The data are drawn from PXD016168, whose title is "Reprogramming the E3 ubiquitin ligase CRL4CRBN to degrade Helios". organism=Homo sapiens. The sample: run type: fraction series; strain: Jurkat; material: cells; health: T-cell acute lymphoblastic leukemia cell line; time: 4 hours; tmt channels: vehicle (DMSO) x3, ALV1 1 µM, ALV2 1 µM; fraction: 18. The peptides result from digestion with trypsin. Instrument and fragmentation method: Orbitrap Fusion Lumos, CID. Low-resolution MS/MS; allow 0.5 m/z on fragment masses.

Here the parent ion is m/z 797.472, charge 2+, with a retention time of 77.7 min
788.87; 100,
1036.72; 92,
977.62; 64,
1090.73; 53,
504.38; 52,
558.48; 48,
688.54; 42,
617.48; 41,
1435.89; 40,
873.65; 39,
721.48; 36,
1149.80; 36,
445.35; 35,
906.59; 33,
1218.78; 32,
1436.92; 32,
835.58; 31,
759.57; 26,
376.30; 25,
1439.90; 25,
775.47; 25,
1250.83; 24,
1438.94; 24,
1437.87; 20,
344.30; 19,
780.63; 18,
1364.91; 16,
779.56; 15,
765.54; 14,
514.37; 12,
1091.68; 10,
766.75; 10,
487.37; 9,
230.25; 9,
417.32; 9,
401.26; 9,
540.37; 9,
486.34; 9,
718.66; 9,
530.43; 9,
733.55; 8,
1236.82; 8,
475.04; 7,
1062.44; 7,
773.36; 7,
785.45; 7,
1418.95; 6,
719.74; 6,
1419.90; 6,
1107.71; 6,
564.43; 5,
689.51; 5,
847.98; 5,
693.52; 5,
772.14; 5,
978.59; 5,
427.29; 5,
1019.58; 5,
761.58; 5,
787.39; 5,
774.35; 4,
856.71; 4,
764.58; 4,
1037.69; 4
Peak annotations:
376.30 → y1
504.38 → y2
617.48 → y3
688.54 → y4
759.57 → y5
873.65 → y6
1036.72 → y7
1149.80 → y8
1250.83 → y9
344.30 → b1
445.35 → b2
558.48 → b3
721.48 → b4
835.58 → b5
906.59 → b6
977.62 → b7
1090.73 → b8
1218.78 → b9
486.34 → y2-H2O
487.37 → y2-NH3
856.71 → y6-NH3
1019.58 → y7-NH3
427.29 → b2-H2O
540.37 → b3-H2O
417.32 → a2
530.43 → a3
693.52 → a4
788.87 → parent-H2O++
689.51 → y4 iso1
978.59 → b7 iso1
1037.69 → y7 iso1
1091.68 → b8 iso1
Peptide call: [TMT6plex]-NTIYNAAIQK[TMT6plex]
Match confidence: 99%
Other contenders: none close
Modifications: a TMT 6/10/11-plex tag on the N-terminus and a TMT 6/10/11-plex tag on K10
Formula: C66[13C]8H122N16[15N]2O20
Share of listed intensity explained: 71%
Precursor neutral mass: 1592.929 Da
Residues whose order the peaks leave open: none